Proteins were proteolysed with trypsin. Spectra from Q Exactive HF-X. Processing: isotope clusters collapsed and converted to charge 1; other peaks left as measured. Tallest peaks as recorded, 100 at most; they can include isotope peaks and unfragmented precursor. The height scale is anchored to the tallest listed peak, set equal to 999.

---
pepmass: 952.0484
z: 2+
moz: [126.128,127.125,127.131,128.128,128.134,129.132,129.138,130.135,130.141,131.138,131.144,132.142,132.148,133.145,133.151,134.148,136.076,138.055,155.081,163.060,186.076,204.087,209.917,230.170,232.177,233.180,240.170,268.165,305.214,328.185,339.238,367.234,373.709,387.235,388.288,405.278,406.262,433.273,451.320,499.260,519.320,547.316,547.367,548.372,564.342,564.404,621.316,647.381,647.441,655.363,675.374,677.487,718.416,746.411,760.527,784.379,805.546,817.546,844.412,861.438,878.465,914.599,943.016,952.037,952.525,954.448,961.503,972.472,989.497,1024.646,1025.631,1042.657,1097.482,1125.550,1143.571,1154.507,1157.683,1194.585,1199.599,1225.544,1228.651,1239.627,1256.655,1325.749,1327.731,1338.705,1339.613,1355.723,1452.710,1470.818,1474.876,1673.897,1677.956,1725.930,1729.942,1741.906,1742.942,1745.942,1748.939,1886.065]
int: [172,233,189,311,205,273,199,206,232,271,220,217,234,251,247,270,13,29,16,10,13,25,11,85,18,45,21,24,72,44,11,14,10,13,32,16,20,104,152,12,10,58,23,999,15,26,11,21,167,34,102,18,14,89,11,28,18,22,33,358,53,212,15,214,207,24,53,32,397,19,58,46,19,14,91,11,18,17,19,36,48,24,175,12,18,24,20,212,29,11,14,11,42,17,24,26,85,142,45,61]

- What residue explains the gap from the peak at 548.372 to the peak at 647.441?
  The match is valine (V): gap 99.069, residue mass 99.068.

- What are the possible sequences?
  1) [TMTpro]-QNQADQPGIVPK[TMTpro], probability 0.99

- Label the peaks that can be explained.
  451.320 y1, 548.372 y2, 647.441 y3, 760.527 y4, 817.546 y5, 914.599 y6, 1042.657 y7, 1157.683 y8, 1470.818 y11, 433.273 b1, 547.316 b2, 675.374 b3, 746.411 b4, 861.438 b5, 989.497 b6, 1143.571 b8, 1256.655 b9, 1355.723 b10, 1025.631 y7-17, 844.412 b5-17, 972.472 b6-17, 1125.550 b8-18, 1239.627 b9-17, 1338.705 b10-17, 405.278 a1, 519.320 a2, 647.381 a3, 718.416 a4, 961.503 a6, 1327.731 a10, 155.081 int(PG), 268.165 int(PGI), 367.234 int(PGIV), 305.214 whole tag, 126.128 reporter ion, 127.125 reporter ion, 127.131 reporter ion, 128.128 reporter ion, 128.134 reporter ion, 129.132 reporter ion, 129.138 reporter ion, 130.135 reporter ion, 130.141 reporter ion, 131.138 reporter ion, 131.144 reporter ion, 132.142 reporter ion, 132.148 reporter ion, 133.145 reporter ion, 133.151 reporter ion, 134.148 reporter ion

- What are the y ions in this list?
  y1, y2, y3, y4, y5, y6, y7, y8 and y11.